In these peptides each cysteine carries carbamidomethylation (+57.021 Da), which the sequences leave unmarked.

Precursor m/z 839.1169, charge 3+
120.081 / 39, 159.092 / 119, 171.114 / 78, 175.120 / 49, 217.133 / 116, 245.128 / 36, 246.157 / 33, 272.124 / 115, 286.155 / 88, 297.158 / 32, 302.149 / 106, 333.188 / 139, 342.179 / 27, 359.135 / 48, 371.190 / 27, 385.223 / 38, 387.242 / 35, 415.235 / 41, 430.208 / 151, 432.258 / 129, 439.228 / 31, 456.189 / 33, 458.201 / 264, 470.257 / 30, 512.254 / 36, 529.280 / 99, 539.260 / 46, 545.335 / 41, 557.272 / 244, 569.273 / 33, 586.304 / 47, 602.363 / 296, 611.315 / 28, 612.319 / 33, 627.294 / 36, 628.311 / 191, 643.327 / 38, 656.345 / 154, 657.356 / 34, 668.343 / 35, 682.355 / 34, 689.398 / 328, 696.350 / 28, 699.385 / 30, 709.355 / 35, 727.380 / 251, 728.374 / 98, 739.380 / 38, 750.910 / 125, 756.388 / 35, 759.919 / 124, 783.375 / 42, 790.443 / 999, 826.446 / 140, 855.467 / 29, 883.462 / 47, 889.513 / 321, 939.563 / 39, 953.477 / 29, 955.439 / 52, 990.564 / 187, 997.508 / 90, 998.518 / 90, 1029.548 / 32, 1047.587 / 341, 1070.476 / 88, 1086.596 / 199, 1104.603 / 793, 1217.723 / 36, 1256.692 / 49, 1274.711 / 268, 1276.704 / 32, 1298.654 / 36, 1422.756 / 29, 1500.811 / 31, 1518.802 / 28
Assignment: VGDWVVAVGNPFGLGGTVTSGIVSAR (very strong, 99%)
Mods: none; Chemical formula: C113H179N31O34; Calculated mass: 2514.3231 Da; Error: +2.3 ppm; Intensity explained: 83%; Backbone bonds with an ion: 22 of 25; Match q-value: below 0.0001; Organism: Brucella abortus; Residues the ladder does not order: V1-D3, P11-F12
Identified fragments:
m/z 120.081: imm(F)
m/z 159.092: imm(W)
m/z 171.114: int(VA)
m/z 175.120: y1
m/z 217.133: int(PF-CO)
m/z 245.128: int(PF)
m/z 246.157: y2
m/z 272.124: b3
m/z 286.155: int(WV)
m/z 302.149: int(PFG)
m/z 333.188: y3
m/z 342.179: int(AVGN)
m/z 359.135: int(GDW)
m/z 385.223: int(WVV)
m/z 415.235: y4-NH3
m/z 430.208: a4
m/z 432.258: y4
m/z 458.201: b4
m/z 529.280: a5
m/z 539.260: b5-H2O
m/z 545.335: y5
m/z 557.272: b5
m/z 602.363: y6
m/z 656.345: b6
m/z 689.398: y7
m/z 699.385: a7
m/z 727.380: b7
m/z 750.910: y16-H2O++
m/z 759.919: y16++
m/z 790.443: y8
m/z 826.446: b8
m/z 883.462: b9
m/z 889.513: y9
m/z 990.564: y10
m/z 997.508: b10
m/z 998.518: b10 iso1
m/z 1047.587: y11
m/z 1086.596: y12-H2O
m/z 1104.603: y12
m/z 1256.692: y14-H2O
m/z 1274.711: y14
m/z 1298.654: b13
m/z 1500.811: y16-H2O

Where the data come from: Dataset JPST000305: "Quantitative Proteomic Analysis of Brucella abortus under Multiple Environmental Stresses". The origin of the sample is Brucella abortus. Sample details: strain: 104-M; material: cells. Digestion of the proteins employed trypsin. Instrument: Q Exactive.